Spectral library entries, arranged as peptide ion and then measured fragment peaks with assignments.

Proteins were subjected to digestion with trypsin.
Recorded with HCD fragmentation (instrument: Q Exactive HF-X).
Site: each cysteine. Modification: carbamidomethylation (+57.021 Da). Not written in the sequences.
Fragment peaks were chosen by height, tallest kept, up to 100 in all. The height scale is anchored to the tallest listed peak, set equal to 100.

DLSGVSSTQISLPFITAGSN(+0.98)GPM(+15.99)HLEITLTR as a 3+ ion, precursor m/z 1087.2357
101.0728   9 (imm(Q))
133.0880   13
175.1217   16 (y1)
201.1266   38 (a2)
214.1582   16 (int. QI-CO)
227.1786   8
229.1213   33 (b2)
230.1192   8
242.1527   22 (int. QI)
244.1326   16 (int. SGV)
245.1319   12 (int. PF)
283.1697   13
286.1447   12
298.1433   8 (b3-H2O)
300.9418   27
316.1549   13 (b3)
331.1669   8 (int. SGVS)
341.2239   9
355.1660   49 (b4-H2O)
358.2171   10 (int. LPF)
359.1621   20
370.2024   9
373.1770   41 (b4)
381.2189   11
398.2473   16
404.1825   8 (int. SSTQ)
426.2432   13
427.2315   9
444.2520   45 (a5)
454.2374   9 (b5-H2O)
472.2469   39 (b5)
485.3176   18
490.3067   22 (y4)
511.3273   10
517.2697   9
541.2695   9 (b6-H2O)
559.2775   24 (b6)
561.3094   15
577.3450   15
586.2926   9
595.3547   10
603.3884   11 (y5)
612.3711   9
628.3453   8
642.3507   17 (y11²⁺)
674.3809   9
699.3757   10
699.8629   11 (y12²⁺)
707.9071   8
724.3962   10
729.3507   10 (b8-H2O)
732.4402   16 (y6)
741.4459   13
742.4280   9
771.8932   8 (y14²⁺)
789.3838   25
807.4118   10 (y15²⁺)
845.5073   10 (y7)
857.4119   9 (b9-H2O)
857.9423   21 (y16²⁺)
875.4196   10 (b9)
883.5382   15
895.9742   9
914.4728   9 (y17²⁺)
970.5743   20
988.5087   19 (b10)
1004.5508   19
1027.5359   15 (y19-H2O²⁺)
1036.5416   100 (y19²⁺)
1078.1302   11
1079.0980   9
1083.6459   10
1093.0868   19 (y20²⁺)
1104.5973   10 (y21-CH4SO²⁺)
1127.5934   9 (y21-H2O²⁺)
1129.6432   12
1136.6111   50 (y21²⁺)
1154.6758   8
1161.6420   8
1193.1544   26 (y22²⁺)
1193.6399   25
1194.6604   9
1219.6925   13 (y11-CH4SO)
1225.6980   8
1248.6626   8 (y23-NH3²⁺)
1257.1603   10 (y23²⁺)
1257.6824   12
1283.6964   53 (y11)
1307.6866   11 (y24²⁺)
1351.2032   11 (y25²⁺)
1351.7239   16
1394.7397   27 (y26²⁺)
1398.7266   14 (y12)
1414.8098   73
1542.7745   13 (y14)
1561.8828   22
1613.8007   8 (y15)
1662.9314   18
1663.9014   17
1714.8534   12 (y16)
How sure: high, 95%

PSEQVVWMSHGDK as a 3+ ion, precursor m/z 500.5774
101.0727   15 (imm(Q))
104.0547   11 (imm(M))
110.0732   36 (imm(H))
120.0827   7
127.0886   10
129.1042   23 (y1-H2O)
130.0672   9
130.0883   10 (y1-NH3)
132.0828   6
136.0777   89
147.1149   16 (y1)
157.0995   11 (a2)
157.1359   8
159.0940   76 (imm(W))
167.0838   5 (b2-H2O)
175.1214   11
185.0947   13 (b2)
185.1675   15
187.0888   10
199.1834   24
204.1375   15
211.1833   6
213.1629   5
217.0852   9 (int. SE)
225.1020   9 (int. SH)
227.1790   7
228.1374   11 (int. QV)
235.1473   45
239.1787   7
240.1008   5 (int. EQ-H2O)
245.0789   5
248.1641   21
249.1634   6
250.1221   19
253.0967   100
258.1115   9 (int. EQ)
262.1424   7 (y2)
263.1434   8
278.1174   6
292.1074   7
296.1283   12 (b3-H2O)
301.1297   5
310.1198   5 (int. HGD)
314.1392   14 (b3)
319.1659   25 (y3)
331.1649   8
339.1740   5
345.1440   15 (int. SEQ)
346.1880   11
354.1441   19
354.2050   7
363.1923   19
372.1563   8
391.2030   5
397.1494   7 (int. SHGD)
414.2109   9
422.1816   17 (y7-NH3²⁺)
430.6941   11 (y7²⁺)
435.1709   5
438.2139   6 (y4-H2O)
442.1996   78 (b4)
444.2144   9 (int. SEQV)
445.2602   14
453.1789   5
456.2252   23 (y4)
461.2912   7
464.2322   6
482.2409   36
490.2133   5
513.2750   18 (a5)
523.2561   9 (b5-H2O)
524.2446   8 (b5-NH3)
528.1959   5
541.2690   74 (b5)
542.2794   14
543.2602   55 (y5)
558.3446   24
566.2623   7
585.2784   5 (y10-NH3²⁺)
603.3589   5
609.8443   12
612.3446   5 (a6)
618.8483   16
640.3389   24 (b6)
641.2955   11
656.2902   5 (y6-H2O)
668.3836   7
671.4286   26
674.3025   55 (y6)
679.3509   5
691.8243   6
714.2747   7
765.3602   7
784.5189   13
829.3604   8
842.3729   6 (y7-H2O)
860.3834   80 (y7)
959.4532   20 (y8)
1058.5260   6 (y9)
1112.5668   5
How sure: very high, 99%

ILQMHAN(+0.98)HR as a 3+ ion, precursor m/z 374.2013
101.0726   11 (imm(Q))
110.0732   24 (imm(H))
120.0828   17
129.0680   4
129.1044   50
130.0884   17
131.1197   6
136.0778   46
143.1202   10
147.1150   36
155.1199   4
157.1357   12
162.9534   4
167.0964   9
175.1216   28 (y1)
178.0634   11
183.1154   4
189.0893   5
191.1210   5
193.1056   8
195.0907   51
199.1837   25 (a2)
219.1156   6
221.6162   6
225.1268   4
226.0852   6
226.1584   17
227.1802   4 (b2)
231.6494   5
242.1532   17
244.1692   100
247.1110   4
248.1658   4
259.1458   4
269.1104   4
270.1260   8
283.1071   4
284.1216   5
287.6920   4
288.1933   4
294.1735   4 (y2-H2O)
295.8891   7
300.9363   9
312.1827   81 (y2)
318.1581   13 (y5²⁺)
324.1365   9 (int. HAN(+0.98))
327.1019   6
342.1606   28
344.1264   9
360.2408   13
361.8778   4
367.8848   10
379.1625   4
380.1434   5
383.6797   10 (y6²⁺)
389.6579   5
391.2050   6
401.1494   9
403.2201   4
403.7224   6
407.1747   18
407.2350   16
407.6771   26
411.2337   6
413.1983   13
418.5349   4
427.2108   5 (y3)
438.7038   13
439.1996   28 (y7-NH3²⁺)
442.2223   4
447.7106   5 (y7²⁺)
448.2162   6 (y7²⁺ iso1)
455.1778   6 (int. MHAN(+0.98))
460.2656   7
461.2875   11
462.2925   14
470.2216   23
472.1907   4
487.2408   4
498.2497   14 (y4)
504.2529   24 (y8²⁺)
518.2681   11
526.2610   4
527.2629   5
531.3329   6
544.2908   4
545.2871   6
565.2234   9
566.2105   7
577.2684   5
584.2667   4
619.2620   6
635.3094   18 (y5)
695.2975   5
696.3198   13
697.3141   4
712.3221   4
766.3525   16 (y6)
805.4318   7
806.4349   12
How sure: very high, 99%